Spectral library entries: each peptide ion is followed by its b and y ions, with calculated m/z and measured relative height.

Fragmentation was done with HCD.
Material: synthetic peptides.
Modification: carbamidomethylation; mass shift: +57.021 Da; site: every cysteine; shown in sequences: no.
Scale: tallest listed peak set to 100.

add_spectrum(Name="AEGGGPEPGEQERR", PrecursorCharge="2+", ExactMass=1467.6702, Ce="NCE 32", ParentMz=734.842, peaks={175.119: (23, "y_1"), 201.087: (5, "b_2"), 331.220: (23, "y_2"), 436.223: (73, "y_7^2"), 549.270: (12, "y_9^2"), 577.781: (10, "y_10^2"), 588.321: (12, "y_4"), 598.247: (16, "b_7"), 606.292: (6, "y_11^2"), 634.803: (100, "y_12^2"), 699.324: (7, "y_13^2"), 871.438: (31, "y_7"), 881.364: (5, "b_10"), 1138.465: (6, "b_12"), 1294.566: (9, "b_13")})

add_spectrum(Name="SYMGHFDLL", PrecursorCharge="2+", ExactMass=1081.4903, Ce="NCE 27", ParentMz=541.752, peaks={132.102: (83, "y_1"), 245.186: (22, "y_2"), 251.103: (48, "b_2"), 419.663: (10, "b_7^2"), 576.224: (9, "b_5"), 644.340: (9, "y_5"), 723.292: (7, "b_6"), 832.402: (100, "y_7"), 838.319: (100, "b_7"), 951.403: (83, "b_8")})

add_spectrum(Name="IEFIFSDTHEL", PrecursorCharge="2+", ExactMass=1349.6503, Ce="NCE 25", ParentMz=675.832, peaks={243.134: (78, "b_2"), 390.202: (58, "b_3"), 398.203: (6, "y_3"), 424.693: (2, "y_7^2"), 499.251: (8, "y_4"), 503.286: (14, "b_4"), 545.764: (1, "b_9^2"), 554.769: (8, "y_9^2"), 614.278: (8, "y_5"), 650.355: (4, "b_5"), 701.310: (37, "y_6"), 848.378: (100, "y_7"), 852.414: (1, "b_7"), 961.463: (33, "y_8"), 1090.520: (4, "b_9"), 1108.531: (70, "y_9"), 1219.563: (3, "b_10"), 1237.573: (10, "y_10")})

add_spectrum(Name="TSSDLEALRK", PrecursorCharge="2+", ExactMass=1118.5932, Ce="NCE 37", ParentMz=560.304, peaks={147.113: (6, "y_1"), 189.087: (54, "b_2"), 276.119: (2, "b_3"), 303.214: (13, "y_2"), 308.692: (1, "y_5^2"), 365.235: (16, "y_6^2"), 391.146: (18, "b_4"), 416.298: (15, "y_3"), 422.748: (9, "y_7^2"), 466.264: (19, "y_8^2"), 487.335: (73, "y_4"), 504.230: (3, "b_5"), 509.780: (18, "y_9^2"), 616.378: (100, "y_5"), 729.462: (75, "y_6"), 844.489: (47, "y_7"), 931.521: (88, "y_8"), 973.495: (2, "b_9"), 1018.553: (21, "y_9")})

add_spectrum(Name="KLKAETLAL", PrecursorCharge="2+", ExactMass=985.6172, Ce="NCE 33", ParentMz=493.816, peaks={132.102: (100, "y_1"), 203.139: (100, "y_2"), 242.186: (21, "b_2"), 336.208: (9, "b_6^2"), 370.281: (6, "b_3"), 392.750: (20, "b_7^2"), 428.269: (12, "b_8^2"), 441.318: (12, "b_4"), 570.361: (23, "b_5"), 671.409: (37, "b_6"), 745.445: (15, "y_7"), 784.493: (84, "b_7"), 855.530: (56, "b_8"), 858.529: (8, "y_8")})

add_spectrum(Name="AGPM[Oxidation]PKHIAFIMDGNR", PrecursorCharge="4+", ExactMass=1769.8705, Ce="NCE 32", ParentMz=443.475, peaks={129.066: (6, "b_2"), 175.119: (20, "y_1"), 226.119: (9, "b_3"), 231.109: (1, "y_4^2"), 289.162: (3, "y_2"), 296.629: (3, "y_5^2"), 346.183: (80, "y_3"), 368.184: (10, "b_7^2"), 373.154: (11, "b_4"), 424.726: (25, "b_8^2"), 460.245: (67, "b_9^2"), 461.210: (100, "y_4"), 533.779: (40, "b_10^2"), 590.321: (6, "b_11^2"), 592.251: (36, "y_5"), 705.335: (3, "y_6"), 735.361: (9, "b_7"), 848.445: (4, "b_8"), 852.403: (2, "y_7"), 919.482: (8, "b_9"), 923.440: (1, "y_8"), 1066.550: (6, "b_10")})

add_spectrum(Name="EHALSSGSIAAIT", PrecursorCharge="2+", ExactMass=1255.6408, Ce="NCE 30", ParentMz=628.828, peaks={120.066: (22, "y_1"), 233.150: (37, "y_2"), 267.109: (11, "b_2"), 304.187: (3, "y_3"), 338.146: (12, "b_3"), 375.224: (3, "y_4"), 385.177: (7, "b_8^2"), 441.719: (47, "b_9^2"), 451.230: (10, "b_4"), 477.238: (100, "b_10^2"), 488.308: (2, "y_5"), 512.757: (21, "b_11^2"), 538.262: (7, "b_5"), 625.294: (2, "b_6"), 682.315: (5, "b_7"), 769.348: (42, "b_8"), 882.432: (21, "b_9"), 953.469: (38, "b_10"), 1024.506: (84, "b_11"), 1137.590: (2, "b_12")})

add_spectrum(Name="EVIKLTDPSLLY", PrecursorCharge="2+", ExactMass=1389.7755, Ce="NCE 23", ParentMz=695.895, peaks={182.081: (25, "y_1"), 229.118: (12, "b_2"), 295.165: (100, "y_2"), 342.202: (5, "b_3"), 408.249: (4, "y_3"), 448.758: (2, "b_8^2"), 470.297: (2, "b_4"), 492.274: (14, "b_9^2"), 548.816: (55, "b_10^2"), 581.840: (1, "y_10^2"), 583.381: (5, "b_5"), 592.334: (19, "y_5"), 605.358: (40, "b_11^2"), 684.429: (12, "b_6"), 707.361: (7, "y_6"), 799.456: (16, "b_7"), 808.409: (1, "y_7"), 921.493: (1, "y_8"), 983.541: (20, "b_9"), 1049.588: (3, "y_9"), 1096.625: (76, "b_10"), 1162.672: (3, "y_10"), 1209.709: (8, "b_11")})

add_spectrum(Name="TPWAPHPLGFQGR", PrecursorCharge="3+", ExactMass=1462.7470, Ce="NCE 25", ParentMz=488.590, peaks={199.108: (16, "b_2"), 345.672: (10, "b_6^2"), 385.187: (5, "b_3"), 387.716: (86, "y_7^2"), 450.740: (6, "b_8^2"), 456.246: (22, "y_8^2"), 504.772: (44, "y_9^2"), 540.291: (30, "y_10^2"), 564.289: (32, "y_5"), 633.331: (100, "y_11^2"), 677.373: (10, "y_6"), 681.857: (29, "y_12^2"), 690.336: (17, "b_6"), 774.426: (40, "y_7"), 1008.537: (6, "y_9")})

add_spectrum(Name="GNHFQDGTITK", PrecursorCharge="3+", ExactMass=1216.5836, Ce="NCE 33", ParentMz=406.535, peaks={147.113: (45, "y_1"), 172.072: (4, "b_2"), 181.126: (4, "y_3^2"), 228.603: (5, "b_4^2"), 231.650: (2, "y_4^2"), 248.160: (100, "y_2"), 309.131: (45, "b_3"), 361.245: (33, "y_3"), 456.199: (20, "b_4"), 462.292: (12, "y_4"), 519.314: (23, "y_5"), 584.258: (7, "b_5"), 634.341: (18, "y_6"), 699.284: (2, "b_6"), 756.306: (2, "b_7"), 857.354: (2, "b_8")})

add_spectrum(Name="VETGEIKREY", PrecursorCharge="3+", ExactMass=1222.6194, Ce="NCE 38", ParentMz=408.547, peaks={182.081: (7, "y_1"), 229.118: (11, "b_2"), 298.164: (3, "y_4^2"), 354.706: (18, "y_5^2"), 419.227: (3, "y_6^2"), 447.738: (25, "y_7^2"), 467.225: (43, "y_3"), 498.261: (18, "y_8^2"), 562.783: (2, "y_9^2"), 595.320: (100, "y_4"), 708.404: (75, "y_5"), 837.446: (22, "y_6"), 894.468: (57, "y_7"), 995.516: (6, "y_8")})